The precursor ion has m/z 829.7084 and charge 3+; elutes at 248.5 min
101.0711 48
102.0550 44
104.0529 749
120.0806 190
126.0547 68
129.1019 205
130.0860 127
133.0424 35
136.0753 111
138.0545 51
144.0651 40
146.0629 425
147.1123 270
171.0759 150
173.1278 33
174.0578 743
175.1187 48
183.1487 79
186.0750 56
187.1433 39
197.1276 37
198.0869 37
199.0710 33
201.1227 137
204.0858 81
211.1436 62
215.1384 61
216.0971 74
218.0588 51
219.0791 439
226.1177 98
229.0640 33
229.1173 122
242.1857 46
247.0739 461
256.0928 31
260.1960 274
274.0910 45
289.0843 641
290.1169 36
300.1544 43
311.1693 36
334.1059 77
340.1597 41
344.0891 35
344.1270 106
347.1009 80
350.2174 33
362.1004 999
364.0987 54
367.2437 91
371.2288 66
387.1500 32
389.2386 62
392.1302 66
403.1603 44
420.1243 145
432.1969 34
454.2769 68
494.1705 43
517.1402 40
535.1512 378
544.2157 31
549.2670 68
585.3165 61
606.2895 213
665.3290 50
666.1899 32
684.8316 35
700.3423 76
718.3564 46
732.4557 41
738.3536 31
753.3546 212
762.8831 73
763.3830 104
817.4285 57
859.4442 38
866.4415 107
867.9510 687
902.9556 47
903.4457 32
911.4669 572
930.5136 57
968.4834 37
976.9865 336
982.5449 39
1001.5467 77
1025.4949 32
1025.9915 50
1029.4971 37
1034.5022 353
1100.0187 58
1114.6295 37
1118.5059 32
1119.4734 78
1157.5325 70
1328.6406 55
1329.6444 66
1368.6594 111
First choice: (ac)-MDMDMSPLRPQNYLFGC(cam)ELK
Confidence: almost certain
Mods: acetylation on the N-terminus and carbamidomethylation on C17
Formula: C107H167N27O33S4
Share of listed intensity explained: 81%
Bond coverage: 16 of 19
Organism: Homo sapiens
Measured neutral mass: 2486.103 Da
Residues whose order the peaks leave open: P7-L8, P10-N12
Peak assignments: {"362.1004": "DMD internal", "104.0529": "immonium M", "174.0578": "b1", "867.9510": "y14(2+)", "289.0843": "b2", "911.4669": "y15(2+)", "247.0739": "DM internal", "219.0791": "MS internal", "146.0629": "a1", "535.1512": "b4", "1034.5022": "y17(2+)", "976.9865": "y16(2+)", "260.1960": "y2", "147.1123": "y1", "606.2895": "y5", "753.3546": "y6", "129.1019": "y1-H2O", "120.0806": "immonium F", "420.1243": "b3", "130.0860": "y1-NH3", "136.0753": "immonium Y", "1368.6594": "y11", "866.4415": "y7", "763.3830": "y12(2+) 13C", "226.1177": "PQ internal", "367.2437": "PLR internal", "347.1009": "GC(cam)E internal", "183.1487": "PL-CO internal", "334.1059": "DMS internal", "762.8831": "y12(2+)", "1157.5325": "y19(2+)", "454.2769": "SPLR internal", "549.2670": "y4", "371.2288": "y3-H2O", "392.1302": "a3", "211.1436": "PL internal", "389.2386": "y3", "1100.0187": "y18(2+)", "218.0588": "GC(cam) internal", "1025.9915": "y17-NH3(2+)", "101.0711": "immonium Q", "902.9556": "y15-NH3(2+)", "242.1857": "y2-H2O", "403.1603": "C(cam)EL internal", "102.0550": "immonium E", "494.1705": "FGC(cam)E internal", "340.1597": "PQN internal", "517.1402": "b4-H2O", "859.4442": "y14-NH3(2+)", "1029.4971": "y8", "684.8316": "y11(2+)", "133.0424": "immonium C(cam)", "1025.4949": "y17-H2O(2+)", "666.1899": "b5"}

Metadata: The specimen is from Homo sapiens. Sample conditions: material: cell line; strain: PEO4. The fragmentation method was HCD.